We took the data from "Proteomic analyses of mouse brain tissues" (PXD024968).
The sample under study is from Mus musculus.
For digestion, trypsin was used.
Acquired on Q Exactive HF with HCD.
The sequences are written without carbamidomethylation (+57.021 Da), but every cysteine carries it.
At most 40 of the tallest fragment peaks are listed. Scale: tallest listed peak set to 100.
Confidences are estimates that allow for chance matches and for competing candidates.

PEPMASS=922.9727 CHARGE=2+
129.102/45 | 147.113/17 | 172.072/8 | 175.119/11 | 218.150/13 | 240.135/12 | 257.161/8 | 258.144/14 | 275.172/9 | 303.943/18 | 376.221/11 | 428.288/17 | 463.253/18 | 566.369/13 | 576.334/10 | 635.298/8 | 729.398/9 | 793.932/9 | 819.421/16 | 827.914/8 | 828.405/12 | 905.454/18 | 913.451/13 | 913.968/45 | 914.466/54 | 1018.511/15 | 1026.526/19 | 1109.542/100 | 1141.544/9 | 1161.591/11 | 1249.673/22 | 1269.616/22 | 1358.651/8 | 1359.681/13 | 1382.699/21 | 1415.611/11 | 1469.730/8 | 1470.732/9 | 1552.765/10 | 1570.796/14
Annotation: 129.102: y1-H2O, 147.113: y1, 257.161: y2-H2O, 258.144: y2-NH3, 275.172: y2, 376.221: y3, 463.253: y4, 576.334: y5, 793.932: y13(2+), 819.421: y7, 913.451: b7, 913.968: precursor-H2O(2+), 914.466: precursor-NH3(2+), 1026.526: b8, 1269.616: b10, 1382.699: b11, 1469.730: b12, 1470.732: b12 13C, 1552.765: b13-H2O, 1570.796: b13
Top hit: EEEQQRLINELSTQK - secure, 99%
Mods: none | Monoisotopic mass: 1843.9276 Da | Error: +1.8 ppm | Matched intensity: 52% | Cleavages seen: 8 of 14